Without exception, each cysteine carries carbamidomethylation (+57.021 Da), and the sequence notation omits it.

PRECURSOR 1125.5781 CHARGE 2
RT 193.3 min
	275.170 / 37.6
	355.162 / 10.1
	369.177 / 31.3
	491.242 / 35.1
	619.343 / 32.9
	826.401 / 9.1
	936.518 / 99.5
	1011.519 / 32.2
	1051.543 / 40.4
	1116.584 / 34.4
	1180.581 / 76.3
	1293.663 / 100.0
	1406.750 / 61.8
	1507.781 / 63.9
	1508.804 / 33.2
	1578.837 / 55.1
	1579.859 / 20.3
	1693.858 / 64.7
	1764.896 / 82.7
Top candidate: LDGTVADATLLEDGFLKTDAGK (firm, 99%)
Modified residues: none
Formula: C98H160N24O36
Precursor error: -0.5 ppm
Intensity explained: 89%
Bond coverage: 13 of 21
From protein: Lysine / arginine / ornithine ABC transporter-periplasmic binding protein (argT, Q88EH7)
Taxon: Pseudomonas putida
Order not fixed by the main ion series: L1-D2, G3-V5, G14-L16, T18-D19, A20-K22
Labelled peaks:
275.170 → y3
491.242 → y5
619.343 → y6
936.518 → y9
1051.543 → y10
1180.581 → y11
1293.663 → y12
1406.750 → y13
1507.781 → y14
1578.837 → y15
1693.858 → y16
1764.896 → y17
1011.519 → y20^2+
369.177 → b4-H2O
826.401 → b9-H2O

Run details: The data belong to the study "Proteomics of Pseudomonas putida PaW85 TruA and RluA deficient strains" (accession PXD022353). The biological source of the sample is Pseudomonas putida KT2440. The sample: strain: PaW85 (KT2440 isogenic); material: whole cells; genotype: rluA deletion; medium: M9 glucose + casamino acids; time: mid-log phase. Digested with trypsin. The spectra were recorded on LTQ Orbitrap XL.